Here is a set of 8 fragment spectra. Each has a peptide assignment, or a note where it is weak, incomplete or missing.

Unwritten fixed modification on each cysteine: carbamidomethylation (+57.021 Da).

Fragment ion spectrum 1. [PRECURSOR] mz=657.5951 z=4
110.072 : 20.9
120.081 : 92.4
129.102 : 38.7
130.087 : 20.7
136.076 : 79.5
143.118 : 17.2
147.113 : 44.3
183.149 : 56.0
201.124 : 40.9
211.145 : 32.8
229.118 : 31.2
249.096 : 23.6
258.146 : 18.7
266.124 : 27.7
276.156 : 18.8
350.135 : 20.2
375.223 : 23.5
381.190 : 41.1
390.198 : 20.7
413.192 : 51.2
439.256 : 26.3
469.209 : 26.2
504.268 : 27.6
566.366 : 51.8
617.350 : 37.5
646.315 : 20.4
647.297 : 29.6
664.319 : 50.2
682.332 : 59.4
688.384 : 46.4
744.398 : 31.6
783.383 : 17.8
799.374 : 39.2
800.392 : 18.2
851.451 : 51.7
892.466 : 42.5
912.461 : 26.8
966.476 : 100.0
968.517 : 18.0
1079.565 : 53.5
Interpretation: VIH[Oxidation]DNFGIVEGLM[Oxidation]TTVHAITATQK [less likely, 35%]; or anything else [more likely than not, 65%]
Ion assignments:
110.072: imm H
120.081: imm F
129.102: y(1)-H2O
130.087: y(1)-NH3
147.113: y(1)
258.146: y(2)-NH3
350.135: internal-M[Oxidation]TT
744.398: y(14)^2
799.374: b(7)
800.392: y(15)-NH3^2
912.461: b(8)

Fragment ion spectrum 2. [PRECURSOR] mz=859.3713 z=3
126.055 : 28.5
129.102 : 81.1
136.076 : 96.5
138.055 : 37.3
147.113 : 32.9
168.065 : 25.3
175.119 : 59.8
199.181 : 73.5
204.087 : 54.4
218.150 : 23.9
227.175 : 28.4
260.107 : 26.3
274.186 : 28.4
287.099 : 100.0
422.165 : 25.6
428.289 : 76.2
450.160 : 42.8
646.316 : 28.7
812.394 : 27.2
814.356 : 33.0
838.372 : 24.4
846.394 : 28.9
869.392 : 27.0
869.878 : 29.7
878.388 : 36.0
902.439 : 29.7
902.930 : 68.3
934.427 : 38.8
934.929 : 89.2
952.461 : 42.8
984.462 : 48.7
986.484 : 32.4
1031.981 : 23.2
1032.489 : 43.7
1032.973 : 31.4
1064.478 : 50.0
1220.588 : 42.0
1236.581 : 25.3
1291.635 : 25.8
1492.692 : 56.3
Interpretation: N[Deamidated]GNYCVLQM[Oxidation]DQSYKPDENEVR [more likely than not, 70%]; or NGN[Deamidated]YCVLQM[Oxidation]DQSYKPDENEVR [less likely, 10%]; or anything else [less likely, 20%]
The fragments leave the site open.
Source protein: Bifunctional purine biosynthesis protein ATIC (ATIC, P31939)
Ion assignments (first sequence):
136.076: imm Y
175.119: y(1)
274.186: y(2)
287.099: b(3)
422.165: a(4)
450.160: b(4)
646.316: y(5)
934.427: y(15)^2
986.484: y(8)
1236.581: y(10)

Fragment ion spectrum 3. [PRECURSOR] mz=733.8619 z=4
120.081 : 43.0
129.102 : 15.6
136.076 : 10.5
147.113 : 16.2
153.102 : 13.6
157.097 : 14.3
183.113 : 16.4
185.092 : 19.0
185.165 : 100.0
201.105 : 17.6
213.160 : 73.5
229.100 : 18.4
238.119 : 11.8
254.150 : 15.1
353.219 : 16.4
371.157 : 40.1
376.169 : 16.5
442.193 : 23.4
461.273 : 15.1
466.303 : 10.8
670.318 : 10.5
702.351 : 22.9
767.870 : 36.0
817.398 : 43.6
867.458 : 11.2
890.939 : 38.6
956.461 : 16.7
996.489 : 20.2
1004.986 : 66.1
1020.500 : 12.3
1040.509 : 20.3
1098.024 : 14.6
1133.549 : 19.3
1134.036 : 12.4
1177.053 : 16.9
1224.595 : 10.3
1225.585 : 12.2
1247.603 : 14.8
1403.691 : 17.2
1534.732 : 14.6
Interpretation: unidentified

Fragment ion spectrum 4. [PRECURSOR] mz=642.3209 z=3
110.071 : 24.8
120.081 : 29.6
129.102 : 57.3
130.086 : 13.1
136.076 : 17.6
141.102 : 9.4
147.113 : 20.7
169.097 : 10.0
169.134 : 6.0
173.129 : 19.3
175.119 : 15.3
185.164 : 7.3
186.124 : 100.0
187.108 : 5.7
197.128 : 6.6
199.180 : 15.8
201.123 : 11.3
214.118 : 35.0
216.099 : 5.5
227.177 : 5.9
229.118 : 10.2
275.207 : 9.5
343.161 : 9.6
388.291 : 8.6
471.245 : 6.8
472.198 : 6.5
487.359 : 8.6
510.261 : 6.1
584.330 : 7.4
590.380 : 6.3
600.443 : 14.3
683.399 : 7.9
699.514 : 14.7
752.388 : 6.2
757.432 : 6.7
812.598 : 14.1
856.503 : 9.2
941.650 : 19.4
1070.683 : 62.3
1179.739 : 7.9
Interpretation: AGKPVICATQM[Oxidation]LESM[Dioxidation]IK [less likely, 35%]; or anything else [more likely than not, 65%]
Ion assignments:
120.081: b(3)-H2O^2
129.102: y(1)-H2O
130.086: y(1)-NH3
147.113: y(1)
169.097: b(4)-NH3^2
510.261: y(4)
752.388: y(6)

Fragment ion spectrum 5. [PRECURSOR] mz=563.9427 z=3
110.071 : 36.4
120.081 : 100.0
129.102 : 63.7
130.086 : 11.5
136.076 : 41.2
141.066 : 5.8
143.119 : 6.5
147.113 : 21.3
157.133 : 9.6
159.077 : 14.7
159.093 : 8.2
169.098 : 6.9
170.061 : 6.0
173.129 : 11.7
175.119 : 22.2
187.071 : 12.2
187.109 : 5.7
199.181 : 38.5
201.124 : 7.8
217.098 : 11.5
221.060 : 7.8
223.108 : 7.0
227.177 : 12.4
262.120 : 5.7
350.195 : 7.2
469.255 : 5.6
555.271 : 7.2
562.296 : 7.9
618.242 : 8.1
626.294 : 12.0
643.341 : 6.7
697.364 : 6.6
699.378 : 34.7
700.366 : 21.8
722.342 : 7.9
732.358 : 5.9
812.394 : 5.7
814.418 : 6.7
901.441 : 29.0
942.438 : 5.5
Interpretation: VSAKN[Deamidated]ALESYAFNM[Oxidation]K [about even, 55%]; or anything else [about even, 45%]
Ion assignments:
120.081: imm F
129.102: y(1)-H2O
130.086: y(1)-NH3
136.076: imm Y
147.113: y(1)
169.098: b(2)-H2O
187.109: b(2)
555.271: b(6)-NH3
562.296: y(5)-CH4SO
626.294: y(5)
812.394: y(7)-CH4SO
814.418: b(8)

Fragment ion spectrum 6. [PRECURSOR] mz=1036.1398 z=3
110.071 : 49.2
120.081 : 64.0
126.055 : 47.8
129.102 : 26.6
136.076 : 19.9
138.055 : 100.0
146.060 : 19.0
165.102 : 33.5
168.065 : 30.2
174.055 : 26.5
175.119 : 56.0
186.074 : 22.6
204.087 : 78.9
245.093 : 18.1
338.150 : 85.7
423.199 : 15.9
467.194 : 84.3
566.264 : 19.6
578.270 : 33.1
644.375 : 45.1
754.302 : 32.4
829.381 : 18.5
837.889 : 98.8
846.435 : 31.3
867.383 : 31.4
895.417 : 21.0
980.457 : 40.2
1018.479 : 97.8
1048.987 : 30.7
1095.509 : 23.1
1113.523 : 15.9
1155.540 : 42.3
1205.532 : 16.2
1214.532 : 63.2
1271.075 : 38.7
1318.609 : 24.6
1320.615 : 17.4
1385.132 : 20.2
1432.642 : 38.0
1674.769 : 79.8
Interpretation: FW[Trp->Kynurenin]EVISDEHGIDPTGTYHGDSDLQLDR [highly likely, 90%]
Monoisotopic mass: 3105.3952 Da
Cleavages seen: 15 of 26
Source protein: Tubulin beta chain (TUBB, P07437)
Order taken from the database: F1-W2, S6-D7, G10-I11, P13-T16, G19-D20, S21-D22, L23-D26
Ion assignments:
110.071: imm H
120.081: imm F
136.076: imm Y
175.119: y(1)
338.150: b(2)
423.199: internal-HGID
467.194: b(3)
566.264: b(4)
578.270: y(10)^2
644.375: y(5)
829.381: y(15)-NH3^2
837.889: y(15)^2
846.435: y(7)
895.417: y(16)^2
980.457: y(18)^2
1018.479: y(9)
1048.987: y(19)^2
1113.523: y(20)^2
1155.540: y(10)
1205.532: y(22)-H2O^2
1214.532: y(22)^2
1271.075: y(23)^2
1318.609: y(11)
1320.615: y(24)^2
1385.132: y(25)^2
1432.642: b(12)
1674.769: y(15)

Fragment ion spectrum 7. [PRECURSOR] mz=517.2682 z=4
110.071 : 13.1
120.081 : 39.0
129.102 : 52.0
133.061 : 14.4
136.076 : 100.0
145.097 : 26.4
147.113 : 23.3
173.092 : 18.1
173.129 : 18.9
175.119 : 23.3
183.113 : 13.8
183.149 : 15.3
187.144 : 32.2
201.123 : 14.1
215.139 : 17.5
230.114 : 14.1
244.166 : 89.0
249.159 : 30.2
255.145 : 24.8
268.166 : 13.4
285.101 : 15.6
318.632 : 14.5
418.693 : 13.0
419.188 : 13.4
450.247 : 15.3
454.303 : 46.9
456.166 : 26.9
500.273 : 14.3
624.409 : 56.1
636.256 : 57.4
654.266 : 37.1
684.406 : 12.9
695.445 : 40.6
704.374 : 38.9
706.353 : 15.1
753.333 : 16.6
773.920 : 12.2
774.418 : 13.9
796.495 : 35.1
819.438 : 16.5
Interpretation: YIDQEELNKTKPIW[Dioxidation]TR [less likely, 35%]; or anything else [more likely than not, 65%]
Ion assignments:
136.076: imm Y
175.119: y(1)
249.159: a(2)
704.374: y(5)
773.920: y(12)^2
774.418: y(12)^2 isotope

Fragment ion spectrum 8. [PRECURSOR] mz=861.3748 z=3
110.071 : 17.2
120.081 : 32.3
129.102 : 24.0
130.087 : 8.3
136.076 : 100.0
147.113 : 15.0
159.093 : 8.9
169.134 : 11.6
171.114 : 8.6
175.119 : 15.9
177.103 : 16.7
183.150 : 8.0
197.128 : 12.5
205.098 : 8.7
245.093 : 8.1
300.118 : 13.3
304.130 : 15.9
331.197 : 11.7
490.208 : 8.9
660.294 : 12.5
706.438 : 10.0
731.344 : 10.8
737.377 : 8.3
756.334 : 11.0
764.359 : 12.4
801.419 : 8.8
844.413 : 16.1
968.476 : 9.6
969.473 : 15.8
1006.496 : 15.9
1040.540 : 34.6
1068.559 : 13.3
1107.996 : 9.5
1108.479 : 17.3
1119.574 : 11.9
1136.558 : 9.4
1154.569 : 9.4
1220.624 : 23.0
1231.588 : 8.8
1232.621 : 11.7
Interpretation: GFYPSDISVEWESNGQPENNYK, carrying a sodium ion in place of a proton (+21.982 Da) at an undetermined site [about even, 40%]; or anything else [about even, 60%]
Ion assignments:
120.081: imm F
129.102: y(1)-H2O
130.087: y(1)-NH3
136.076: imm Y
147.113: y(1)
159.093: imm W
177.103: a(2)
205.098: b(2)
300.118: internal-PSD
764.359: y(6)
1107.996: y(19)^2

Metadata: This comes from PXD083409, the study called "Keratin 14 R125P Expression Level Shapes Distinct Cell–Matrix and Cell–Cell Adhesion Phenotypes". The sample is from Homo sapiens. The study asks how the expression level of the dominant keratin 14 R125P mutation, which causes epidermolysis bullosa simplex, reshapes the adhesome and matrisome. Integrin adhesion complexes were isolated from isogenic human keratinocyte lines expressing defined ratios of wild-type and mutant K14 and quantified by label-free spectral-count proteomics. Experimental condition: material: integrin adhesion complexes from keratinocytes; time: 72 h culture; extract: DTBP-crosslinked integrin adhesion complex isolation, in-gel trypsin digestion. The proteins were cleaved with trypsin. Which instrument? Q Exactive HF.